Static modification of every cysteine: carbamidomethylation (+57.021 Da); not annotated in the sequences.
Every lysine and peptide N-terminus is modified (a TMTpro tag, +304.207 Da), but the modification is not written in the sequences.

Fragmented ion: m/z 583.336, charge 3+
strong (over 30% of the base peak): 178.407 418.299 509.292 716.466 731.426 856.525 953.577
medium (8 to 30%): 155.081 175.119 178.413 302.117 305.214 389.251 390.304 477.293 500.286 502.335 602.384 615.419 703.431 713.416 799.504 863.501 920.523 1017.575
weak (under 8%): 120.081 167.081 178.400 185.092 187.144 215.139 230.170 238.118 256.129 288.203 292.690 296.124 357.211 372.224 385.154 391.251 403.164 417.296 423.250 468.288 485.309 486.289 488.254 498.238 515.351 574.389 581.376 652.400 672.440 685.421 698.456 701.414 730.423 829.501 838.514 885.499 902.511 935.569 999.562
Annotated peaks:
  155.081 internal-PG
  167.081 internal-PS-H2O
  175.119 y1
  185.092 internal-PS
  187.144 internal-TL-CO
  215.139 internal-TL
  288.203 y2
  302.117 internal-PGM(+15.99)
  305.214 tag ion
  372.224 y3-NH3
  389.251 y3
  390.304 a1
  403.164 internal-PGM(+15.99)T
  418.299 b1
  423.250 y7-H2O(2+)
  477.293 y9-CH4SO(2+)
  485.309 y4-NH3
  500.286 y9-H2O(2+)
  502.335 y4
  509.292 y9(2+)
  515.351 b2
  574.389 a3
  602.384 b3
  615.419 y5
  698.456 y6-H2O
  703.431 a4
  713.416 b4-H2O
  716.466 y6
  731.426 b4
  799.504 y7-CH4SO
  856.525 y8-CH4SO
  863.501 y7
  885.499 b6
  902.511 y8-H2O
  920.523 y8
  953.577 y9-CH4SO
  999.562 y9-H2O
  1017.575 y9
Candidates, best first:
* LPSEPGM(+15.99)TLLTIR | very strong
Modifications: oxidation on M7
Share of listed intensity explained: 80%
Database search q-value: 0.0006
Source protein: Axin interactor, dorsalization-associated protein (AIDA, Q96BJ3)
Residues: 160-172
Measured neutral mass: 1746.986 Da
Order not fixed by the main ion series: none

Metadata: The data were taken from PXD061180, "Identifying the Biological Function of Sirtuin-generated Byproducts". Sample source (organism): Homo sapiens. Experimental condition: strain: HCT116; material: cell lysate; extract: soluble fraction after 48-58 °C heat gradient; multiplexed treatments: water control, O-acetyl-ADP-ribose, ADP-ribose, nicotinamide, NAD, AMP (1 mM each). Proteolysis was carried out with trypsin. Data were collected with HCD fragmentation on Orbitrap Fusion Lumos.